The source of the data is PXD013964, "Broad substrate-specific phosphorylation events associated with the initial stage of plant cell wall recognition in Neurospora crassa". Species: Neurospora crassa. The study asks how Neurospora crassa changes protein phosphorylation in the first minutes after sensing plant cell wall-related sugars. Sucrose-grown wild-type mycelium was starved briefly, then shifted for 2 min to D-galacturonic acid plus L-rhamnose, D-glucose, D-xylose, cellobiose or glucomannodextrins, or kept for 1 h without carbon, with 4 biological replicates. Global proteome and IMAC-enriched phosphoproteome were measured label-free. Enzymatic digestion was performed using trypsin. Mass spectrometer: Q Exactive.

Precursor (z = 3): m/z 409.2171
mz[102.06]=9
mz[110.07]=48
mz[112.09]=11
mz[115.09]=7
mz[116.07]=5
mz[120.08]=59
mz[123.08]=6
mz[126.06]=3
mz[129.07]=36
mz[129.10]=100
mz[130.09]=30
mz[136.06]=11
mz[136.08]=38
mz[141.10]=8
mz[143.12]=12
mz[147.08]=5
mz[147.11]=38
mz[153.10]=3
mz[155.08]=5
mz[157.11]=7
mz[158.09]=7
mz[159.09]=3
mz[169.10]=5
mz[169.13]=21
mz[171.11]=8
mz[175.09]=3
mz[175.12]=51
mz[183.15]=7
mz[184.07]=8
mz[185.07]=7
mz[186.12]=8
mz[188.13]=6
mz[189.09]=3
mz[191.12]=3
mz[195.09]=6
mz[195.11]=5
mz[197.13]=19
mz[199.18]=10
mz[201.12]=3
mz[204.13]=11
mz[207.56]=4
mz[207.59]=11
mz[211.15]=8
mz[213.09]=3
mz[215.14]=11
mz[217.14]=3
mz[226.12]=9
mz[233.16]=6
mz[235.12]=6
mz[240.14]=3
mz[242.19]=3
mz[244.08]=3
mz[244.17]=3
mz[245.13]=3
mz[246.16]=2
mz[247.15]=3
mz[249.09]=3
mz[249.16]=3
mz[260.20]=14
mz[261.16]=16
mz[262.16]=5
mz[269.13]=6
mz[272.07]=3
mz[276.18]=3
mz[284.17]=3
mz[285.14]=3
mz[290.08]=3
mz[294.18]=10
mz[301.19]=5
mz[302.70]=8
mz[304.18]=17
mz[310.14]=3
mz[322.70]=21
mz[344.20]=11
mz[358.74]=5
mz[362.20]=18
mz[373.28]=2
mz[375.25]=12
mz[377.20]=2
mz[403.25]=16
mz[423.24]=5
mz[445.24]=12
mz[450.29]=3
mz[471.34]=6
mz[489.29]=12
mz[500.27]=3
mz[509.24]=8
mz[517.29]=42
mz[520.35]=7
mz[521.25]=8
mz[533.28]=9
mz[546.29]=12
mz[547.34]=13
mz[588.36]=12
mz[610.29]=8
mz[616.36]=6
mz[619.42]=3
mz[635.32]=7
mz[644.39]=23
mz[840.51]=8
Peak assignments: immonium R-NH3 = 112.09, immonium F = 120.08, y1-H2O = 129.10, y1-NH3 = 130.09, y1 = 147.11, y2-H2O = 186.12, y2 = 204.13, y3 = 261.16, a2 = 276.18, b2 = 304.18, y4-H2O = 344.20, y4 = 362.20, a3 = 375.25, b3 = 403.25, y5-CH4SO = 445.24, a4 = 489.29, b4-NH3 = 500.27, y5 = 509.24, b4 = 517.29, y6-CH4SO = 546.29, a5 = 588.36, y6 = 610.29, b5 = 616.36
Putative peptide: RFVNVTM(ox)TGGK
Confidence in the match: confident
Other contenders: nothing close
Calculated mass: 1224.6285 Da | Backbone bonds with an ion: 9 of 10 | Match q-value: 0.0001